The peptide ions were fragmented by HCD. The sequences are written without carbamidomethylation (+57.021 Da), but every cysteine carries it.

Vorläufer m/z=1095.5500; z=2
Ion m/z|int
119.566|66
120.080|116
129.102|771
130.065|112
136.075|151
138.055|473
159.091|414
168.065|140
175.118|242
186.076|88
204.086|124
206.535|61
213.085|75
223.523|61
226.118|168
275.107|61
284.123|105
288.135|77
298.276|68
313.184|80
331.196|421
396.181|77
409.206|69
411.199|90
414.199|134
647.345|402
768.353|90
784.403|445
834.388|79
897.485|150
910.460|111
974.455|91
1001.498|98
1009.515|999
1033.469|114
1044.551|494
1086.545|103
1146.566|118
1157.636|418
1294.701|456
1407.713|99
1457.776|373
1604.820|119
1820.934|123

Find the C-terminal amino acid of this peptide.
Arginine, written R.

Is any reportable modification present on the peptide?
No, nothing to report.

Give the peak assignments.
175.12 -> y1; 647.35 -> y6; 784.40 -> y7; 897.49 -> y8; 1044.55 -> y9; 1157.64 -> y10; 1294.70 -> y11; 1457.78 -> y12; 1604.82 -> y13; 910.46 -> y15^2; 1009.52 -> y17^2; 1033.47 -> b9; 1146.57 -> b10; 1086.55 -> precursor-H2O^2; 414.20 -> PTSQ internal; 120.08 -> Imm-F; 136.08 -> Imm-Y

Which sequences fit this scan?
TAPTSQFYHLFLHGNSLTR
Certainty: 90%

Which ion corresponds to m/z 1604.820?
The m/z 1604.820 peak is y13, meaning the last 13 residues (FYHLFLHGNSLTR), charge 1+.